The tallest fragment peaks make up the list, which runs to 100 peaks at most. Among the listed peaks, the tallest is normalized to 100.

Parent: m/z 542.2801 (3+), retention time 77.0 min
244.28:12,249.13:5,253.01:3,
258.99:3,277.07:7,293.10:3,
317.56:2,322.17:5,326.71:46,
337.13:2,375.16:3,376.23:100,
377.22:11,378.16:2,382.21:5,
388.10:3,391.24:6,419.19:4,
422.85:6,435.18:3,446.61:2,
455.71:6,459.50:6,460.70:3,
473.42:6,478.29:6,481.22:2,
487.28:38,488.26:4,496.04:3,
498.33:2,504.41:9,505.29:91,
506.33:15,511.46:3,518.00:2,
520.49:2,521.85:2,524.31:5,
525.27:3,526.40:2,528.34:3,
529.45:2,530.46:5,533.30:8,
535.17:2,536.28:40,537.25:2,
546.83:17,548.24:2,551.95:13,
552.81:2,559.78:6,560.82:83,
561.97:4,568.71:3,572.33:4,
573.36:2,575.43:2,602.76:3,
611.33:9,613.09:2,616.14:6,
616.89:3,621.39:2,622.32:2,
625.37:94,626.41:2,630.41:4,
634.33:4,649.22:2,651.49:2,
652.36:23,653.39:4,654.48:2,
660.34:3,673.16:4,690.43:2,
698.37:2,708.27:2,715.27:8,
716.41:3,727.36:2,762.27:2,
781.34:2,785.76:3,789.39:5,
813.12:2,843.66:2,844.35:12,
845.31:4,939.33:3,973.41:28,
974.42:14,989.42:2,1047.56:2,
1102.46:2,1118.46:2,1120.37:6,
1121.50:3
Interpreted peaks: 376.23 (y1 +K[+229.1629]), 505.29 (y2 +E), 652.36 (y3 +F), 326.71 (y3++), 781.34 (y4 +E), 455.71 (y5++ +E), 622.32 (y8++ +VAY), 382.21 (b3 +LMH), 715.27 (b6 +VAY), 844.35 (b7 +E), 973.41 (b8 +E), 487.28 (b8++), 560.82 (b9++ +F), 625.37 (b10++ +E), 634.33 (y3-H2O), 551.95 (b9-H2O++), 536.28 (precursor-H2O+++), 377.22 (y1 M+1), 506.33 (y2 M+1), 653.39 (y3 M+1), 716.41 (b6 M+1), 845.31 (b7 M+1), 974.42 (b8 M+1)
Assignment: LMHVAYEEFEK[+229.1629] (99%)
Monoisotopic mass: 1623.8170 Da
Precursor error: +0.9 ppm
Cleavages seen: 6 of 10
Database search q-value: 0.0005
Neutral mass: 1623.818 Da
Stretches of unproven order: L1-H3, V4-Y6

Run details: The sample was taken from Homo sapiens. Digestion protease: trypsin. MS/MS on Orbitrap Fusion, fragmentation by CID. Expect fragment mass errors of up to 0.5 m/z.